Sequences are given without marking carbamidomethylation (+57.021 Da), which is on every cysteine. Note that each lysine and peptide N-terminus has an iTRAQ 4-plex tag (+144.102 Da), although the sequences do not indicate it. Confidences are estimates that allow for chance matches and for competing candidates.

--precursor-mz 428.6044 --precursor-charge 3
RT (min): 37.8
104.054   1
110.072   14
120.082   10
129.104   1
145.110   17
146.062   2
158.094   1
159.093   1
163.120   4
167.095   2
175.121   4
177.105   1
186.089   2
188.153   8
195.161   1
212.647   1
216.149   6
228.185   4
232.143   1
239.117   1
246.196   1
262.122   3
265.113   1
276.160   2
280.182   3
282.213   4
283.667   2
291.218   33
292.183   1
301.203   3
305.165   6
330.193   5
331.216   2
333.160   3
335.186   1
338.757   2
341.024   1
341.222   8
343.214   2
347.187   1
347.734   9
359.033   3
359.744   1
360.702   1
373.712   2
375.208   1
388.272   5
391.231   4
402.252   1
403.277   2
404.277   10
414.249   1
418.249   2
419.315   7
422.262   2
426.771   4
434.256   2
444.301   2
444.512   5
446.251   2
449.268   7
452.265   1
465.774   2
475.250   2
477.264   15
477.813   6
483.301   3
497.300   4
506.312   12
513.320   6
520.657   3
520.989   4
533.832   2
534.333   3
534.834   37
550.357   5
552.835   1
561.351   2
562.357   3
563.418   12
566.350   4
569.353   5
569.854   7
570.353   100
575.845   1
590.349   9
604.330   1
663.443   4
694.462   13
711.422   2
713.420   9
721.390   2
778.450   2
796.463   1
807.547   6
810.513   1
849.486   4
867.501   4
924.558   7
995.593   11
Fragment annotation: y1 +K at 291.218 | y2 +K at 563.418 | y2²⁺ at 282.213 | y3 +M at 694.462 | y3²⁺ at 347.734 | y4 +L at 807.547 | y4²⁺ at 404.277 | y5²⁺ +F at 477.813 | y7²⁺ +GG at 534.834 | b1 +A at 216.149 | b3 +GG at 330.193 | b4 +F at 477.264 | b5 +L at 590.349 | b6 +M at 721.390 | b7²⁺ +K at 497.300 | a1 at 188.153 | a4 at 449.268 | a5 at 562.357 | GGF internal at 262.122 | GGFL internal at 375.208 | Imm-M at 104.054 | Imm-F at 120.082 | intact tag at 145.110
Likeliest peptide: AGGFLMKK
Confidence: secure
Alternative assignments: none
Modifications: only the fixed ones; Theoretical neutral mass: 1282.7797 Da; Mass error: +9.1 ppm; Cleavages seen: 6 of 7; Organism: Homo sapiens; Order not fixed by the main ion series: none

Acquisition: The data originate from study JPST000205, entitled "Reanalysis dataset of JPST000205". Sample from Homo sapiens. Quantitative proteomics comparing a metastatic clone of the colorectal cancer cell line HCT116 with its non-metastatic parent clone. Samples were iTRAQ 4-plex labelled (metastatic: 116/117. Sample details: strain: HCT116; material: cells; health: colorectal cancer; itraq mix: metastatic clone (116, 117) vs non-metastatic parent clone (114, 115). The proteins were cleaved with trypsin. Data were collected on LTQ Orbitrap Velos.